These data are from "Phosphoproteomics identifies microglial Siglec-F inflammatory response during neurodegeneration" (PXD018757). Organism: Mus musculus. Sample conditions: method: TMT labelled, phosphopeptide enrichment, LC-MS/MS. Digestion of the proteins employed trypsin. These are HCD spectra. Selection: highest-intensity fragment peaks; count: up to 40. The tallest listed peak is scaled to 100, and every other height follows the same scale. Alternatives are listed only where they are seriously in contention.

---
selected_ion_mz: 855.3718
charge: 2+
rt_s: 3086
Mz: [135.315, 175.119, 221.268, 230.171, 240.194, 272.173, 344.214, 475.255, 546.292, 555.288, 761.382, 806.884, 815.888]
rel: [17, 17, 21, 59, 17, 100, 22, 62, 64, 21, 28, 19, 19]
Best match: [TMT6plex]-NMAPGAGC[Carbamidomethyl]S[Phospho]PGEPR [90%]
Formula: C63[13C]4H110N20[15N]O25PS2
Intensity explained: 74%
Cleavages seen: 6 of 13
From protein: 182 kDa tankyrase-1-binding protein (Tnks1bp1, P58871)
Location: 1282-1295
Residues the ladder does not order: P4-S9, P10-E12
Identified fragments:
y1 175.119
tag ion 230.171
y2 272.173
b1 344.214
b2 475.255
b3 546.292
y5 555.288